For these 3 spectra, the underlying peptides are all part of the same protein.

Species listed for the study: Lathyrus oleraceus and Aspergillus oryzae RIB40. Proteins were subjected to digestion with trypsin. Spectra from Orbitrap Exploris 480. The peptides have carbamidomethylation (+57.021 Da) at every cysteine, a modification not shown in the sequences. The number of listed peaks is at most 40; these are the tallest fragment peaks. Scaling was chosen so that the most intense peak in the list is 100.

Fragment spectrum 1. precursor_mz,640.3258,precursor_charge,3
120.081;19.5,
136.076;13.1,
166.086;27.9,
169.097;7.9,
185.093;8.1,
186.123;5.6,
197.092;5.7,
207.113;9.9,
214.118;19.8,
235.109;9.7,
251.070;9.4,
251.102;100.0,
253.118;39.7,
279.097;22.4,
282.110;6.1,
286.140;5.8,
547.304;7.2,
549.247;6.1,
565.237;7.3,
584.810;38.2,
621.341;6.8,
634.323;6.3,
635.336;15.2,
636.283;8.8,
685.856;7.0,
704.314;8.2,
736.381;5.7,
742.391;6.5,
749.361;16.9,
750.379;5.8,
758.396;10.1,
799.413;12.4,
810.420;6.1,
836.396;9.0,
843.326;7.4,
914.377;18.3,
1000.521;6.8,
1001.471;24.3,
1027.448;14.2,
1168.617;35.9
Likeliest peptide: VNSFTTTPAEIHAEFVR
Chance of being right: 99%
Peak labels: {"imm(F)": 120.081, "a2": 186.123, "b2-NH3": 197.092, "b2": 214.118, "y10++": 584.810, "y5": 621.341, "precursor-H2O+++": 634.323, "y11++": 635.336, "y12++": 685.856, "y13++": 736.381, "y6": 758.396, "y8": 1000.521, "y10": 1168.617}

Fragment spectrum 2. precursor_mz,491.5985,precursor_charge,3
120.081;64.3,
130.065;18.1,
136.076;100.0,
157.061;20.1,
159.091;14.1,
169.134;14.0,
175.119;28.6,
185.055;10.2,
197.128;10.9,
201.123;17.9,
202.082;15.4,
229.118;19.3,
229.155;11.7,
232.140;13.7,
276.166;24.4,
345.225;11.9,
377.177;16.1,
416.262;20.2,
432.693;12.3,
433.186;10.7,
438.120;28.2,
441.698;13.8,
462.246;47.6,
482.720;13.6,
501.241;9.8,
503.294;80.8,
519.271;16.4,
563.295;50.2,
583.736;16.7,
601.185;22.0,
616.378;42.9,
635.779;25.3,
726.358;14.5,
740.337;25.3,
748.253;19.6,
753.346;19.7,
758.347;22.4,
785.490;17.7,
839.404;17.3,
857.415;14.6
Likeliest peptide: AYHGIDTVISALGR
Chance of being right: 99%
Peak labels: {"imm(Y)": 136.076, "y1": 175.119, "y2": 232.140, "y3": 345.225, "y4": 416.262, "y5": 503.294, "y6": 616.378, "b7-H2O": 740.337, "b7": 758.347, "b8-H2O": 839.404, "b8": 857.415}

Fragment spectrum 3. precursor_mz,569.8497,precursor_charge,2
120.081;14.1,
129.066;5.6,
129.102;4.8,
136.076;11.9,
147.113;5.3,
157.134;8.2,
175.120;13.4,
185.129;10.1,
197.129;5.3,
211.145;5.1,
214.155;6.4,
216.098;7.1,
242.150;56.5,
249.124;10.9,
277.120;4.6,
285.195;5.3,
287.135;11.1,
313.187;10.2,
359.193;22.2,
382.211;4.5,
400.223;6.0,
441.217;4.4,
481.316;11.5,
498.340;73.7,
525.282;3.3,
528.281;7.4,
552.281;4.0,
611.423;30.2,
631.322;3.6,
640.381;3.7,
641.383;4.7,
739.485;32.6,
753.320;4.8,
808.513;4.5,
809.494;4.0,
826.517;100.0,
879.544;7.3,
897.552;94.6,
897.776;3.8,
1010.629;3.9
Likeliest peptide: GAIASQIPLIR
Chance of being right: 99%
Peak labels: {"b2": 129.066, "int. AI-CO": 157.134, "y1": 175.120, "int. AI": 185.129, "int. IP": 211.145, "a3": 214.155, "int. SQ": 216.098, "b3": 242.150, "int. ASQ": 287.135, "b4": 313.187, "b5-H2O": 382.211, "b5": 400.223, "y4-NH3": 481.316, "y4": 498.340, "b6": 528.281, "y5": 611.423, "y6": 739.485, "y7-H2O": 808.513, "y7-NH3": 809.494, "y7": 826.517, "y8-H2O": 879.544, "y8": 897.552, "y9": 1010.629}

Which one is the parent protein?
DNA, SC009 (AO090009000026, Q2UV88, Aspergillus oryzae).

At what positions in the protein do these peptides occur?
AYHGIDTVISALGR (77-90), GAIASQIPLIR (91-101), VNSFTTTPAEIHAEFVR (229-245).

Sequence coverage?
They account for 42 of the protein's 322 residues (13%).